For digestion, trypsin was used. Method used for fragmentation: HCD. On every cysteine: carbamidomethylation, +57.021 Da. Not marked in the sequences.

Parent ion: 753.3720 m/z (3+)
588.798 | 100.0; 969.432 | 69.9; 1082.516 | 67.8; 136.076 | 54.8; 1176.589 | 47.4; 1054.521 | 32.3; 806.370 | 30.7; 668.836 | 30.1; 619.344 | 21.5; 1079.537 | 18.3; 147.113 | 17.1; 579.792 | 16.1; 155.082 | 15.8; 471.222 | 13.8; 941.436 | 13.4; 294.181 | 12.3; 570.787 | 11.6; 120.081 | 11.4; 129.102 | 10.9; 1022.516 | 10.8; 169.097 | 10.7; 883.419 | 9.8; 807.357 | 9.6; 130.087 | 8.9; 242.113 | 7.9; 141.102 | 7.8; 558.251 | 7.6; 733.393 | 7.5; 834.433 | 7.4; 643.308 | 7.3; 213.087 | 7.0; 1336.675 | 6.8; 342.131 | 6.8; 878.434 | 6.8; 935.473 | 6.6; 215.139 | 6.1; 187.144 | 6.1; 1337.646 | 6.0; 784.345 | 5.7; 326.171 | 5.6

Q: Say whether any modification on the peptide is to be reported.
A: Negative.

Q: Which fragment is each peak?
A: 147.113 y1 +K, 294.181 y2 +F, 619.344 y5 +PEV, 733.393 y6 +N, 834.433 y7 +T, 1022.516 y9 +ST, 1079.537 y10 +G, 1176.589 y11 +P, 588.798 y11++, 643.308 b5, 806.370 b6 +Y, 969.432 b7 +Y, 1082.516 b8 +I, 129.102 y1-H2O, 130.087 y1-NH3, 579.792 y11-H2O++, 941.436 a7, 1054.521 a8, 155.082 internal PG, 242.113 internal PGS, 326.171 internal PEV, 558.251 internal PGSTTN, 120.081 imm F, 136.076 imm Y

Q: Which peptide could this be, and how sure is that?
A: EERVEYYIPGSTTNPEVFK
Posterior probability: 0.99

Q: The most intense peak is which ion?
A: Identity of m/z 588.798: y11++ - the last 11 residues (PGSTTNPEVFK), charge 2+.